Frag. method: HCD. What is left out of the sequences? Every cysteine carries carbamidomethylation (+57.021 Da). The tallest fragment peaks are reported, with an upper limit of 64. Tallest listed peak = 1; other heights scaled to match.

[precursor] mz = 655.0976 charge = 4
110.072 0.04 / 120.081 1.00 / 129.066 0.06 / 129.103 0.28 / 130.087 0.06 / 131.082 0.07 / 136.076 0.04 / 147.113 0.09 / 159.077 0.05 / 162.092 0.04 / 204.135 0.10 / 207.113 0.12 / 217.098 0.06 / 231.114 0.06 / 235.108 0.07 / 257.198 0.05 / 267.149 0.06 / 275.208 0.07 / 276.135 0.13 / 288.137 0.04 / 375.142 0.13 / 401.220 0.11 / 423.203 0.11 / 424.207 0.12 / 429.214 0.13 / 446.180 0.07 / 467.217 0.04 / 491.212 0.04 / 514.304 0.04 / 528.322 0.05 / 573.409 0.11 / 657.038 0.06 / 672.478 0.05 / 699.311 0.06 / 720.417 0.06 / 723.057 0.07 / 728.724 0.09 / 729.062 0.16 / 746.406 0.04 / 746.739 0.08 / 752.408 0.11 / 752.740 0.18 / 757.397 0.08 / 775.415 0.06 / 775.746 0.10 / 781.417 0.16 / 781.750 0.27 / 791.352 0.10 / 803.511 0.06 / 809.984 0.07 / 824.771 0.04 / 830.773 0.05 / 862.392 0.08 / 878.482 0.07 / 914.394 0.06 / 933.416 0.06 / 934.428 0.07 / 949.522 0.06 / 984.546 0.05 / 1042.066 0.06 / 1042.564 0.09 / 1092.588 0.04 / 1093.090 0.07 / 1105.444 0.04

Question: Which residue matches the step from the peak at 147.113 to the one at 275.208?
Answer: A gap of 128.095 fits lysine (K), residue mass 128.095.

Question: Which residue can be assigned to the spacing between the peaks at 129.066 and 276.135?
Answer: gap=147.069; residue=phenylalanine (F); residue mass=147.068

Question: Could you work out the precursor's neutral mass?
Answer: Evaluating 4 × (m/z − 1.00728) gives 2616.361 Da.

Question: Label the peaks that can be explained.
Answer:
- 147.113: y1
- 275.208: y2
- 573.409: y5
- 672.478: y6
- 803.511: y7
- 809.984: y13 2+
- 984.546: y16 2+
- 1042.066: y17 2+
- 1092.588: y18 2+
- 728.724: y18 3+
- 752.408: y19 3+
- 781.417: y20 3+
- 129.066: b2
- 276.135: b3
- 129.103: y1-H2O
- 130.087: y1-NH3
- 257.198: y2-H2O
- 288.137: int. MVG
- 401.220: int. MVGL
- 423.203: int. FFQ
- 110.072: imm. H
- 120.081: imm. F
- 729.062: y18 3+ iso1
- 752.740: y19 3+ iso1
- 781.750: y20 3+ iso1
- 1042.564: y17 2+ iso1
- 1093.090: y18 2+ iso1

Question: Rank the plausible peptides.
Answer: GAFSATDSFDHKKFFQMVGLKKK (confident, 99%)

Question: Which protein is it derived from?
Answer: Parvalbumin alpha (PVALB, P20472), residues 17 to 39.

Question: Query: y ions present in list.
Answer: y1, y2, y5, y6, y7, y13, y16, y17, y18, y19 and y20.

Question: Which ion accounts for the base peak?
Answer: The ion observed at m/z 120.081 is imm. F. It represents the immonium ion of phenylalanine.